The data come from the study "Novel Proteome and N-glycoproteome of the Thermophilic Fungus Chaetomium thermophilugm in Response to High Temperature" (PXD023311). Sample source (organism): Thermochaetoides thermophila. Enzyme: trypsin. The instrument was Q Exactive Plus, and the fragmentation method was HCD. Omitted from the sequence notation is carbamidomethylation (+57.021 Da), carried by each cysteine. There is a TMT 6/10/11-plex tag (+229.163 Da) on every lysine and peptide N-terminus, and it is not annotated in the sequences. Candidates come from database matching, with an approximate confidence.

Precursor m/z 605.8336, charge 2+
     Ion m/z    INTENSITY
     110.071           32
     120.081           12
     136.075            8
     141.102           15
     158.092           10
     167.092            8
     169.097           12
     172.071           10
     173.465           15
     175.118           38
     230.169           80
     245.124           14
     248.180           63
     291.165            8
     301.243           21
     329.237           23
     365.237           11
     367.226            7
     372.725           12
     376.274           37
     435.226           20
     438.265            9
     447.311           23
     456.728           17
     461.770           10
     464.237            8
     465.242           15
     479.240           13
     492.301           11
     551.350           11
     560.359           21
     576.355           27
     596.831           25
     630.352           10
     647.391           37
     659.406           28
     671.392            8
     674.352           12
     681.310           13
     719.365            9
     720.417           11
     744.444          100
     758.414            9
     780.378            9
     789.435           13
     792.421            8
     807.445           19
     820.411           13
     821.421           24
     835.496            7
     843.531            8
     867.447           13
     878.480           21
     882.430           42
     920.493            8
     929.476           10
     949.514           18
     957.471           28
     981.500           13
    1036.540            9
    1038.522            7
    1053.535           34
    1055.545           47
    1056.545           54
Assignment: VYDLSAASR
Reliability: 99%
PTMs: only the fixed ones; Elemental formula: C50[13C]4H88N13[15N]O17; Calculated mass: 1209.6556 Da; Precursor mass error: -2.5 ppm; Intensity explained: 29%; Bond coverage: 7 of 8; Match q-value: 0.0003; Protein: PSP proline-rich domain-containing protein (CTHT_0006280, G0RYD3); Neutral mass: 1209.653 Da; Order not fixed by the main ion series: D3-L4
What each peak is: 136.08 [Imm-Y]; 158.09 [y1-NH3]; 175.12 [y1]; 230.17 [intact tag]; 245.12 [y2-NH3]; 301.24 [a1]; 329.24 [b1]; 492.30 [b2]; 596.83 [parent-H2O^2+]; 719.37 [y7]; 720.42 [b4]; 789.44 [b5-H2O]; 807.45 [b5]; 878.48 [b6]; 882.43 [y8]; 949.51 [b7]; 1036.54 [b8]